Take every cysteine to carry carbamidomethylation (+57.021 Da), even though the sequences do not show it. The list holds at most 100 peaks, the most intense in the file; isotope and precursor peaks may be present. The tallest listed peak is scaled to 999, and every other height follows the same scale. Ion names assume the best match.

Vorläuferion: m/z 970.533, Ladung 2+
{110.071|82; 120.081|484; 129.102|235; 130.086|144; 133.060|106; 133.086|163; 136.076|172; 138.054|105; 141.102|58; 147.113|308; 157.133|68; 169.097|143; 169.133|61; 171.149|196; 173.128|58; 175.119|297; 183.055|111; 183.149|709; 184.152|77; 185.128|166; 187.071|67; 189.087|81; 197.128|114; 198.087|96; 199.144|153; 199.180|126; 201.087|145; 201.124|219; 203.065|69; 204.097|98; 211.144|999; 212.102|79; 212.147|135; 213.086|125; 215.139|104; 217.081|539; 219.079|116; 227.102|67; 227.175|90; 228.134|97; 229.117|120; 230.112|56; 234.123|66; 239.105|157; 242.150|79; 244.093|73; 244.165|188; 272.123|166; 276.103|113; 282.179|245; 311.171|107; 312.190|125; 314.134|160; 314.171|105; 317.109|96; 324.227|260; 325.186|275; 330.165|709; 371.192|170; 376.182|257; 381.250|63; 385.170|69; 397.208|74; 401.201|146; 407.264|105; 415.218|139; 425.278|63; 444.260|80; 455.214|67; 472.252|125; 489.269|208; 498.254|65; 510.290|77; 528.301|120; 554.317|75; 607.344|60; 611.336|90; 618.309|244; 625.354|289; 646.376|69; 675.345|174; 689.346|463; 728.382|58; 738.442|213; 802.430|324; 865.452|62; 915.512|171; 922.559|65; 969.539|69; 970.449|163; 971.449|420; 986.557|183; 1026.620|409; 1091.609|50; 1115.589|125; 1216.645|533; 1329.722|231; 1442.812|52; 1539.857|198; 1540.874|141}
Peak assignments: y1 +K 147.113; y3 +ND 376.182; y4 +I 489.269; y5 +E 618.309; y6 +A 689.346; y7 +I 802.430; y8 +L 915.512; y9 +A 986.557; y10 +E 1115.589; y11 +T 1216.645; y12 +I 1329.722; y13 +L 1442.812; y14 +P 1539.857; b2 +TD 217.081; b3 +I 330.165; b4 +A 401.201; b5 +P 498.254; b6 +L 611.336; y1-H2O 129.102; y1-NH3 130.086; a2 189.087; int IAP 282.179; int EAL 314.171; int PLI 324.227; int DIAP 397.208; int ITEA 415.218; int PLIT 425.278; int PLITE 554.317; int PLITEA 625.354
Matches:
1. TDIAPLITEALIAEINDK (99%)
PTMs: none | Molecular formula: C86H146N20O30 | Monoisotopic mass: 1939.0514 Da | Share of listed intensity explained: 38% | Cleavages seen: 15 of 17 | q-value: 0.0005 | Neutral mass: 1939.051 Da

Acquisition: Organisms in this study: Spodoptera frugiperda and Trichoplusia ni. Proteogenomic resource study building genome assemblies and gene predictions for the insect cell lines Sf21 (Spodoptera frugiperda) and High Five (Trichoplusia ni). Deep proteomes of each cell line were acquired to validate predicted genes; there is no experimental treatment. Digestion enzyme: trypsin. The peak lists were processed by MaxQuant, which moves fragments of known charge to their 1+ m/z.